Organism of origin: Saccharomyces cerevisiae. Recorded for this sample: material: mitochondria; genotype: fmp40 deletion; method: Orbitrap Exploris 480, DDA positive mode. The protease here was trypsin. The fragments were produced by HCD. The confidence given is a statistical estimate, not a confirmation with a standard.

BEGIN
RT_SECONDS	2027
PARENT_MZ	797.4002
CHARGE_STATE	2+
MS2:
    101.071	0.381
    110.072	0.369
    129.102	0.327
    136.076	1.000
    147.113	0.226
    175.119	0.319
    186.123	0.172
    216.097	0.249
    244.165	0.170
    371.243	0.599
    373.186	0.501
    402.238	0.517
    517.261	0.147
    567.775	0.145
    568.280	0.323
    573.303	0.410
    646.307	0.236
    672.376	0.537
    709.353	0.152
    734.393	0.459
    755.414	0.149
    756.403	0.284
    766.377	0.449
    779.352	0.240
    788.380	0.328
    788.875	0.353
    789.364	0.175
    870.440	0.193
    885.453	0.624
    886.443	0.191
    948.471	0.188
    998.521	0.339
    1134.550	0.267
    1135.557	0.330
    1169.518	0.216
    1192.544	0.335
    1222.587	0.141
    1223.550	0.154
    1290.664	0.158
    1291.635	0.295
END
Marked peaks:
  110.072 H immonium
  175.119 y(1)
  371.243 y(3)
  709.353 b(6)
  756.403 y(7)
  788.380 precursor-H2O++
  788.875 precursor-NH3++
  885.453 y(8)
  998.521 y(9)
  1223.550 b(11)
Proposed peptides:
1) EDITHIEGNVDPVR - strong, 90%
Formula: C67H108N20O25; Calculated mass: 1592.7794 Da; Error: +4.0 ppm; Share of listed intensity explained: 28%; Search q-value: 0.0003; Protein match: Obg-like ATPase homolog (YLF2, P38746); Protein's organism: Saccharomyces cerevisiae; Measured neutral mass: 1592.786 Da; Residues whose order the peaks leave open: E1-H5, G8-D11, P12-V13